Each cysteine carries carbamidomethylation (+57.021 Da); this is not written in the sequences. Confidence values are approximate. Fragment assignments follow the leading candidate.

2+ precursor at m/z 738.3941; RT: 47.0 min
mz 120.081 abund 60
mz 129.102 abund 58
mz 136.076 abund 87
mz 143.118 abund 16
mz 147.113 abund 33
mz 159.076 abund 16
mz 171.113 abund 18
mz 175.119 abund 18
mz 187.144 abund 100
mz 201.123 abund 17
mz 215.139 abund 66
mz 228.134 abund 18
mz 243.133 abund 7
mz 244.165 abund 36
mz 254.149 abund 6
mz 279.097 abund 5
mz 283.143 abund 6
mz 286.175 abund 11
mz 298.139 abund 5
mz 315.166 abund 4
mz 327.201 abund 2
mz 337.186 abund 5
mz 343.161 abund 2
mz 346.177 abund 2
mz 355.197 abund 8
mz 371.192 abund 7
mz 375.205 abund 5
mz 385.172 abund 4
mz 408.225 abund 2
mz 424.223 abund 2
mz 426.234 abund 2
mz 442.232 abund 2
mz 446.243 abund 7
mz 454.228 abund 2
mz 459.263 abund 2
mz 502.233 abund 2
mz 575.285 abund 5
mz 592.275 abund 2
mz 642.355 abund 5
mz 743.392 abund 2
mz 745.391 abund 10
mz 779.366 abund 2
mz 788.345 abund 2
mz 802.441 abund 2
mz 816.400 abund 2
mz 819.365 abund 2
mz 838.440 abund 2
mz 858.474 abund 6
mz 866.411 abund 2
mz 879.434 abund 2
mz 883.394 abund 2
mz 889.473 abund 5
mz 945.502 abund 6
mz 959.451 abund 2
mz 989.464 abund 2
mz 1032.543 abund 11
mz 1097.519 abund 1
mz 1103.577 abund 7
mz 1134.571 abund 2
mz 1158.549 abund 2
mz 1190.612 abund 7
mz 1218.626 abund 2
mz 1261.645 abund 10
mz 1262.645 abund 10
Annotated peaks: 147.113: y1 +K; 244.165: y2 +P; 375.205: y3 +M; 446.243: y4 +A; 575.285: y5 +E; 745.391: y7 +GL; 858.474: y8 +L; 945.502: y9 +S; 1032.543: y10 +S; 1103.577: y11 +A; 1190.612: y12 +S; 1261.645: y13 +A; 215.139: b2 +TL; 286.175: b3 +A; 129.102: y1-H2O; 355.197: b4-H2O; 426.234: b5-H2O; 187.144: a2; 143.118: int(LG-CO); 159.076: int(AS); 171.113: int(LG); 201.123: int(SL); 243.133: int(LE); 371.192: int(GLEA); 1262.645: y13 M+1
Top candidate: TLASASSLGLEAMPK (very high)
PTMs: none
Molecular formula: C63H110N16O22S
Calculated mass: 1474.7701 Da
Neutral mass: 1474.774 Da
Order not fixed by the main ion series: T1-L2, G9-L10

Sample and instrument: Enzyme: trypsin. Instrument for these spectra: Q Exactive HF.